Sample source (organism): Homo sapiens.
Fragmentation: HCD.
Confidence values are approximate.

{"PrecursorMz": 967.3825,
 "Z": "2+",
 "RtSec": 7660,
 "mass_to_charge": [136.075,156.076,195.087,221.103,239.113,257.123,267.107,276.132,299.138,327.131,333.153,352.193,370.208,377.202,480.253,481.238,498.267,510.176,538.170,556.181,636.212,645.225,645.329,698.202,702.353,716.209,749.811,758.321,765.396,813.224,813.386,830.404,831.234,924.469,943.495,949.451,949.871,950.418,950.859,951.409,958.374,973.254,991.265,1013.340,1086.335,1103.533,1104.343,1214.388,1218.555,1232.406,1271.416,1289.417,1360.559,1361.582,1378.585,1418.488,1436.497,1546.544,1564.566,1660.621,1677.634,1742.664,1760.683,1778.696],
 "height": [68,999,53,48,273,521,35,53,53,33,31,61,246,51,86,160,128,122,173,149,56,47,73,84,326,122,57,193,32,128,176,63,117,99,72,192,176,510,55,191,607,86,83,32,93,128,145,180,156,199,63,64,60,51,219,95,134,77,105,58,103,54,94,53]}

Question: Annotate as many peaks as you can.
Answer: 156.076 -> y1 | 958.374 -> prec-H2O++ | 257.123 -> y2 | 702.353 -> y6 | 239.113 -> y2-H2O | 370.208 -> y3 | 1378.585 -> y11 | 1232.406 -> b9 | 758.321 -> y12++ | 1214.388 -> b9-H2O | 813.386 -> y7-NH3 | 538.170 -> b4-H2O | 481.238 -> y4-NH3 | 1218.555 -> y10 | 556.181 -> b4 | 1104.343 -> b8 | 1436.497 -> b11 | 813.224 -> b6-H2O | 1103.533 -> y9 | 498.267 -> y4 | 716.209 -> b5 | 831.234 -> b6 | 1564.566 -> b12 | 1677.634 -> b13 | 1418.488 -> b11-H2O | 1760.683 -> b14-H2O | 1086.335 -> b8-H2O | 973.254 -> b7-H2O | 480.253 -> y4-H2O | 698.202 -> b5-H2O | 991.265 -> b7 | 1546.544 -> b12-H2O | 645.329 -> y5 | 943.495 -> y8 | 1289.417 -> b10 | 1271.416 -> b10-H2O | 830.404 -> y7 | 352.193 -> y3-H2O | 1360.559 -> y11-H2O | 1660.621 -> b13-NH3 | 749.811 -> y12-NH3++ | 636.212 -> b10-H2O++ | 1778.696 -> b14 | 276.132 -> int. FQ | 645.225 -> b10++ | 267.107 -> int. EH | 333.153 -> int. QGF

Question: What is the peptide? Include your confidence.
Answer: EC[+57.0215]EHC[+57.0215]DC[+57.0215]LQGFQLTH [0.99]

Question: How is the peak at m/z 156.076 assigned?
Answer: Identity of m/z 156.076: y1 - the last residue (H), charge 1+.

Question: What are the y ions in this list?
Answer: y1, y2, y3, y4, y5, y6, y7, y8, y9, y10, y11 and y12.